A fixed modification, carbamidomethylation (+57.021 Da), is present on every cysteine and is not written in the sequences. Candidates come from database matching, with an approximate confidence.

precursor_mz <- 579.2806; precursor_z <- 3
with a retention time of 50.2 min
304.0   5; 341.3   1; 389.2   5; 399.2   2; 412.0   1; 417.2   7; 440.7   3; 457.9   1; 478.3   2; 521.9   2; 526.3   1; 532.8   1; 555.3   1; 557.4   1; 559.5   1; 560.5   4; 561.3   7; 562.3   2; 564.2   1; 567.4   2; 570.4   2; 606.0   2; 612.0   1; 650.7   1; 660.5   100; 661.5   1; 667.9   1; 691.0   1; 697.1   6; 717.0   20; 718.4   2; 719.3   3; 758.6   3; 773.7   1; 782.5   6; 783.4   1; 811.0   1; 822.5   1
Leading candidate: N[Deamidated]GMLPIRMPYDNWK, probability 0.98
Mods: deamidation on N1
Error: -1.3 ppm
Intensity explained: 71%
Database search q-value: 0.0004
From protein: 3-isopropylmalate dehydratase small subunit (leuD, P94568)
Protein positions: 114-127
Precursor neutral mass: 1734.820 Da
Explained peaks: 660.5 -> y10^2 | 440.7 -> y10^3 | 717.0 -> y11^2 | 782.5 -> y12^2 | 304.0 -> b3 | 417.2 -> b4 | 389.2 -> a4

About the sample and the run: The sample analysed here came from Bacillus subtilis subsp. subtilis str. 168. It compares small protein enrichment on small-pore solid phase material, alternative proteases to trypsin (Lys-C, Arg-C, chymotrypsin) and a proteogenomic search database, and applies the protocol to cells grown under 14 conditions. Sample conditions: strain: 168 trp+; material: cells (intracellular proteins); extract: Lys-C digest; method: LTQ Orbitrap Elite, CID. Peptides were generated by digestion with trypsin. The spectra were recorded with CID fragmentation. Fragments were measured at unit resolution, so match them within 0.5 m/z.